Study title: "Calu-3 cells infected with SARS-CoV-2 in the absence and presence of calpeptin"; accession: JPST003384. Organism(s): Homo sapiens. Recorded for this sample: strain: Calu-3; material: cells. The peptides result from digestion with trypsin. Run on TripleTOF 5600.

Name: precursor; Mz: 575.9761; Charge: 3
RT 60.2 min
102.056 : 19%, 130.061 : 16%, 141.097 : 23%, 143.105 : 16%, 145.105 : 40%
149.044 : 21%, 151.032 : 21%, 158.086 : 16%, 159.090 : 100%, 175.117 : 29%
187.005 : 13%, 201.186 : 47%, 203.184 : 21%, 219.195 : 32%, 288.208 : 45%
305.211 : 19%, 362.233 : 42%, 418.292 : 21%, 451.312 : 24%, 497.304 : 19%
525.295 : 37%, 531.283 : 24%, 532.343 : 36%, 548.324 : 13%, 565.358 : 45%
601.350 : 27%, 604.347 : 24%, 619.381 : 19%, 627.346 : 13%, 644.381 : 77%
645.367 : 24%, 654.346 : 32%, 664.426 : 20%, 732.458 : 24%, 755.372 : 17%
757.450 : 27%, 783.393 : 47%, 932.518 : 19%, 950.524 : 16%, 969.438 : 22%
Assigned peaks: y1 (175.117); y2 (288.208); y4 (531.283); y5 (644.381); y6 (757.450); b1 (362.233); b2 (525.295); b3 (654.346); b4 (783.393); y5-NH3 (627.346); a2 (497.304); imm E (102.056); imm W (159.090); tag ion (305.211)
Proposed sequence: (itraq8)-GYEEWLLNEIR, probability 99%
PTMs: an iTRAQ 8-plex tag on the N-terminus | Calculated mass: 1724.9040 Da | Observed mass: 1724.906 Da | Residues whose order the peaks leave open: N8-E9